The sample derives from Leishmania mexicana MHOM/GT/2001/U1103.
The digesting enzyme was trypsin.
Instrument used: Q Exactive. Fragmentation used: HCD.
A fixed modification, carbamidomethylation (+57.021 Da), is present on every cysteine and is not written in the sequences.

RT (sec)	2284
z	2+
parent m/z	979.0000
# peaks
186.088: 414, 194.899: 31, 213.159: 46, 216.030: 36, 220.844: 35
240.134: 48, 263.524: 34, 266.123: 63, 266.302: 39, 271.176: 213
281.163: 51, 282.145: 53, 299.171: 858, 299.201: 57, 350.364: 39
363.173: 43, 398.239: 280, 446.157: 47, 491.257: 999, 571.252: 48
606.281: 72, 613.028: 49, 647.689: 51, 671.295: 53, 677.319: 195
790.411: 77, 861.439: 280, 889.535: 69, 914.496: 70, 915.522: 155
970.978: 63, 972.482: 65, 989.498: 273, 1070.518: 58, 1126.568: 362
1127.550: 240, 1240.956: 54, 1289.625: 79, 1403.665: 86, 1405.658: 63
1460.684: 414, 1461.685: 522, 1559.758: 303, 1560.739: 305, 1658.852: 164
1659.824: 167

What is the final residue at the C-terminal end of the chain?
R, arginine.

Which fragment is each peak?
- 491.26: y5
- 606.28: y6 +D
- 677.32: y7 +A
- 790.41: y8 +I
- 861.44: y9 +A
- 989.50: y10 +Q
- 1126.57: y11 +H
- 1289.63: y12 +Y
- 1403.67: y13 +N
- 1460.68: y14 +G
- 1559.76: y15 +V
- 186.09: b2 +NA
- 299.17: b3 +L
- 398.24: b4 +V
- 972.48: y10-NH3
- 281.16: b3-H2O
- 282.15: b3-NH3
- 271.18: a3
- 213.16: internal LV
- 266.12: internal HQ
- 1461.69: y14 iso1

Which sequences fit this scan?
NALVVGNYHQAIADGSTAR
Reliability: 99%

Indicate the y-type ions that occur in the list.
y5, y6, y7, y8, y9, y10, y11, y12, y13, y14 and y15.